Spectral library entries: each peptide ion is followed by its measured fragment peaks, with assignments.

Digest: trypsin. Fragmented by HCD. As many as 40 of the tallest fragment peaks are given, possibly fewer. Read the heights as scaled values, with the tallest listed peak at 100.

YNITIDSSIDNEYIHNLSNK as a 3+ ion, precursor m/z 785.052
(171.113 20)
(187.144 24)
(188.071 40)
(197.129 11)
(201.088 13)
(205.097 31)
(215.140 23)
(233.093 23)
(235.145 13)
(242.150 21)
(244.094 12)
(250.119 16) <a2>
(261.088 20) <b2-NH3>
(262.119 32)
(278.114 100) <b2>
(329.147 11)
(348.189 17) <y3>
(373.206 13)
(385.174 14)
(391.199 12) <b3>
(474.236 14) <b4-H2O>
(475.225 14)
(575.316 11) <y5>
(665.338 12)
(712.372 30) <y6>
(739.410 11)
(810.448 13)
(817.404 11) <y14++>
(817.904 14) <y14++ isotope>
(825.458 13) <y7>
(845.452 52)
(874.907 13) <y15++>
(931.451 11) <y16++>
(976.491 31)
(980.550 11)
(982.475 13)
(988.519 13) <y8>
(1182.620 28)
(1346.635 20) <y11>
(1347.661 17)
Probability correct: 0.99

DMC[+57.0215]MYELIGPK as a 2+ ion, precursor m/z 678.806
(147.113 14) <y1>
(171.077 28)
(172.072 15)
(185.166 18)
(187.145 10)
(195.076 8)
(199.181 11)
(201.124 14)
(213.088 16)
(216.081 14)
(219.080 33) <a2>
(227.175 11)
(244.166 13) <y2>
(263.141 10)
(270.072 8)
(287.100 100)
(292.081 10)
(301.187 37) <y3>
(314.135 13)
(316.098 13)
(324.120 9)
(342.134 10)
(355.163 18)
(372.187 24)
(400.184 33)
(407.103 10) <b3>
(407.163 8)
(417.215 22)
(424.155 9) <int MYE>
(443.176 40)
(453.214 11)
(468.249 10)
(513.268 10)
(527.360 9) <y5>
(656.399 24) <y6>
(682.391 10)
(819.465 44) <y7>
(877.427 9)
(950.502 32) <y8>
(1110.539 26) <y9>
Probability correct: 0.99

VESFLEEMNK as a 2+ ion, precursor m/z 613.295
(129.102 47) <y1-H2O>
(130.087 29) <y1-NH3>
(136.076 100)
(147.113 48) <y1>
(166.061 12)
(201.124 79) <a2>
(207.115 11)
(212.103 26)
(229.119 47) <b2>
(233.165 48)
(235.120 29)
(237.124 98)
(246.182 14)
(261.157 23) <y2>
(265.120 29)
(375.169 10) <y3-NH3>
(392.198 14) <y3>
(443.560 9)
(456.318 14)
(460.223 10)
(483.738 16)
(498.218 9)
(521.238 14) <y4>
(592.310 36)
(604.331 9)
(650.281 22) <y5>
(664.337 20)
(713.367 11)
(752.353 10)
(755.374 17)
(763.371 28) <y6>
(822.385 9)
(869.416 16)
(910.436 11) <y7>
(919.432 16)
(966.470 22)
(967.492 15)
(997.468 40) <y8>
(1126.510 13) <y9>
(1190.594 12)
Probability correct: 0.99